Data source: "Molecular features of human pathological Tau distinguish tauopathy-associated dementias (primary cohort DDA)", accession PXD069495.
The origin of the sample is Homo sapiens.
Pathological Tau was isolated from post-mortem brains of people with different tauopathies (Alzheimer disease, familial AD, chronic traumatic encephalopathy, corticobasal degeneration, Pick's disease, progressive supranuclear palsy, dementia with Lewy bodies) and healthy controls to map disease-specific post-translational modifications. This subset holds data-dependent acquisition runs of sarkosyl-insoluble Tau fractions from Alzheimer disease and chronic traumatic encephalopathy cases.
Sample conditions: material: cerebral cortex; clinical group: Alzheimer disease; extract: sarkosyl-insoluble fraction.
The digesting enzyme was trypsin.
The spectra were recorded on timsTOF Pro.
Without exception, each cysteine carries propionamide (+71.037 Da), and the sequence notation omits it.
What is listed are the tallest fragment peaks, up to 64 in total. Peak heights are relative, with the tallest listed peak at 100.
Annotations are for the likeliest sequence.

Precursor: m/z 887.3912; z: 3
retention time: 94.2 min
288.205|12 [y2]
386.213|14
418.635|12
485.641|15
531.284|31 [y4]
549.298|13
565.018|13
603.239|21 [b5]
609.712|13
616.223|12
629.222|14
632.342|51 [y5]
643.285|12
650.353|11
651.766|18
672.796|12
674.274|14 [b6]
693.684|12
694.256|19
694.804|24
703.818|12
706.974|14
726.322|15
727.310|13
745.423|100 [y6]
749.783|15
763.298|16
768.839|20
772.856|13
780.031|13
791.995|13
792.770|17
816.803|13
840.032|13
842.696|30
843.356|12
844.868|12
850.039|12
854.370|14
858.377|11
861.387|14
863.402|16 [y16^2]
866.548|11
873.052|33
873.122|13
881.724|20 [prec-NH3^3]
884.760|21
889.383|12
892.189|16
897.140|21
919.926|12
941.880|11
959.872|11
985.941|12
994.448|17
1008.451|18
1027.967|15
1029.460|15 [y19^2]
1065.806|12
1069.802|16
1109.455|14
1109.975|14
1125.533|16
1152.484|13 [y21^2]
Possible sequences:
1. LNEDMACSVAGITSDANVLTNELR + an iron(III) ion in place of three protons (+52.911 Da) (site open) (about even, 40%)